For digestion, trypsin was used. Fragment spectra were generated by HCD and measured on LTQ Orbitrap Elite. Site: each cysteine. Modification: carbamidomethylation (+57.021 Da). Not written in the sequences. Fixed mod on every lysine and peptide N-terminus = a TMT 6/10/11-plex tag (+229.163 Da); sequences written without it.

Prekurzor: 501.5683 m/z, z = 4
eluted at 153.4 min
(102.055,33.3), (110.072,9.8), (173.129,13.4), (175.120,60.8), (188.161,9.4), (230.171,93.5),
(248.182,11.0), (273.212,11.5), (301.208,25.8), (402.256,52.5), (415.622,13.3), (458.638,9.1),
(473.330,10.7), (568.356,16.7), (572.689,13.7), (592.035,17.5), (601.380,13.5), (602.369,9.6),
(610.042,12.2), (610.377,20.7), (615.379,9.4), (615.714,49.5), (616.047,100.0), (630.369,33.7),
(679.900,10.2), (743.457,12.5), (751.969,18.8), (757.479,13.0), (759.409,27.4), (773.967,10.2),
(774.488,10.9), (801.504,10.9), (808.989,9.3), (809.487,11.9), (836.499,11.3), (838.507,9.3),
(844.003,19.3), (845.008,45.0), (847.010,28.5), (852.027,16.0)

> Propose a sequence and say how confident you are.
ATVEELKEKLR (near certain, 99%)

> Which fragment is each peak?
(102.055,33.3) [E immonium], (110.072,9.8) [?], (173.129,13.4) [?], (175.120,60.8) [y1+], (188.161,9.4) [?], (230.171,93.5) [whole tag],
(248.182,11.0) [?], (273.212,11.5) [a1+], (301.208,25.8) [b1+], (402.256,52.5) [b2+], (415.622,13.3) [y6+++], (458.638,9.1) [y7+++],
(473.330,10.7) [a3+], (568.356,16.7) [y10+++], (572.689,13.7) [b9+++], (592.035,17.5) [?], (601.380,13.5) [?], (602.369,9.6) [a4+],
(610.042,12.2) [?], (610.377,20.7) [b10+++], (615.379,9.4) [b7++], (615.714,49.5) [?], (616.047,100.0) [?], (630.369,33.7) [b4+],
(679.900,10.2) [b8++], (743.457,12.5) [y8-NH3++], (751.969,18.8) [y8++], (757.479,13.0) [y4-NH3+], (759.409,27.4) [b5+], (773.967,10.2) [?],
(774.488,10.9) [?], (801.504,10.9) [y9++], (808.989,9.3) [?], (809.487,11.9) [?], (836.499,11.3) [?], (838.507,9.3) [?],
(844.003,19.3) [?], (845.008,45.0) [?], (847.010,28.5) [?], (852.027,16.0) [y10++]

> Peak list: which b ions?
b1, b2, b4, b5, b7, b8, b9 and b10.

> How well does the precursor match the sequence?
Taking 501.5672 as the calculated m/z, the error equals +2.3 ppm.

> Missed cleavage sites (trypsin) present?
2; cleavage was missed after K7 and K9.